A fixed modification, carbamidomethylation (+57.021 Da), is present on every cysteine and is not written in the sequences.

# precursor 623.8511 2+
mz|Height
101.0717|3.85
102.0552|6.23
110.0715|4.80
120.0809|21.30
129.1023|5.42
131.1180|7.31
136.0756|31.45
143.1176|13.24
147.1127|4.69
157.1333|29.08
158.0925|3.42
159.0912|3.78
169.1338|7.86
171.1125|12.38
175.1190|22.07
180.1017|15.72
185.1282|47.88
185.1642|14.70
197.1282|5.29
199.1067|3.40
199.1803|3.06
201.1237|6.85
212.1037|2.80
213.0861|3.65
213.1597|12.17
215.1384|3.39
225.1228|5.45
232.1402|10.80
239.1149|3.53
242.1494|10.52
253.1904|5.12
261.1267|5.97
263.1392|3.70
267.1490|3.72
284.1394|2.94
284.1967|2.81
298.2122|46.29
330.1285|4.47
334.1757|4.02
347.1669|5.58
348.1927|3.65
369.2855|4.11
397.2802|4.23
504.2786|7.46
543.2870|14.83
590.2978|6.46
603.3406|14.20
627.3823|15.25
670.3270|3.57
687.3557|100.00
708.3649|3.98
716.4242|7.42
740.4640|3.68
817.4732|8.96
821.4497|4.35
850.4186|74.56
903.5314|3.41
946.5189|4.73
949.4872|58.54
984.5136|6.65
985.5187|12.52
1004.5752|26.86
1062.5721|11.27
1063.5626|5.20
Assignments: 101.0717 -> imm(Q), 136.0756 -> imm(Y), 157.1333 -> a2, 158.0925 -> y1-NH3, 159.0912 -> imm(W), 175.1190 -> y1, 185.1282 -> b2, 185.1642 -> IV-CO internal, 213.1597 -> IV internal, 263.1392 -> VY internal, 284.1394 -> PW internal, 298.2122 -> b3, 369.2855 -> a4, 397.2802 -> b4, 590.2978 -> y4, 670.3270 -> y5-NH3, 687.3557 -> y5, 850.4186 -> y6, 949.4872 -> y7, 1062.5721 -> y8
Top candidate: ALIVYPWTQR
Match confidence: confident
Chemical formula: C60H91N15O14
Theoretical neutral mass: 1245.6870 Da
Bond coverage: 6 of 9
Measured neutral mass: 1245.688 Da

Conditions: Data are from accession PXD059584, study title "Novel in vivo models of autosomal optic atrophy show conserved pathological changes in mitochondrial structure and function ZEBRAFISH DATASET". Organism: Danio rerio. Experimental condition: material: larval heads. Digestion of the proteins employed trypsin. Spectra were acquired on Q Exactive. Peaks come from MaxQuant's processed lists, in which most multiply charged fragments are given as 1+.